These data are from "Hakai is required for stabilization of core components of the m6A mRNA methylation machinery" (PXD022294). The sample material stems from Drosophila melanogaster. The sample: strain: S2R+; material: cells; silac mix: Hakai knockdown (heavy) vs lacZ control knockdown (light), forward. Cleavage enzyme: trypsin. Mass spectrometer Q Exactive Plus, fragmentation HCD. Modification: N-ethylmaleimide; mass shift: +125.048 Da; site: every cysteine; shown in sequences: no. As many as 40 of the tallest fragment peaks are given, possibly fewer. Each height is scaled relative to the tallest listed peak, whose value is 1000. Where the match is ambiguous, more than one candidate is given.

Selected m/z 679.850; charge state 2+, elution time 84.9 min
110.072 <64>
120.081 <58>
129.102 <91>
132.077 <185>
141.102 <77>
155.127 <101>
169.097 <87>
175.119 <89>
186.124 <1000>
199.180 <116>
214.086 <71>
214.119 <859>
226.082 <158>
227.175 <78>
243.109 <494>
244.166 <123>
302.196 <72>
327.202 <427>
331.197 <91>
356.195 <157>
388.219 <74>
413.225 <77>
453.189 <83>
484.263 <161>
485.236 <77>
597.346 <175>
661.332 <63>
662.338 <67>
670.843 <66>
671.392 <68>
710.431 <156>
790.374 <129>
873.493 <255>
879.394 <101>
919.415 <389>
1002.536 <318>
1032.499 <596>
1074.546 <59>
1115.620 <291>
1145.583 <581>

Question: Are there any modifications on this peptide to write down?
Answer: The answer is yes: deamidation on Q6.

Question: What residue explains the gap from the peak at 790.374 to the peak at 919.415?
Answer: Peak-to-peak difference 129.041; matches glutamate (E), residue mass 129.043.

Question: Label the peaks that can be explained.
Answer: 129.102 = y1-H2O; 186.124 = a2; 199.180 = internal II-CO; 214.119 = b2; 227.175 = internal II; 244.166 = y2; 327.202 = b3; 331.197 = y3; 388.219 = y4; 661.332 = y6; 670.843 = prec-H2O^2; 790.374 = y7; 919.415 = y8; 1032.499 = y9; 1145.583 = y10

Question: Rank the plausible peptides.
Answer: {"NVIIEQ[Deamidated]SWGSPK": "99%"}

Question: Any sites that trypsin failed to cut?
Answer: No missed sites.

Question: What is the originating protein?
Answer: Heat shock protein 60A (Hsp60A, O02649), residues 57 to 68; number of other genes with the same peptide: 1.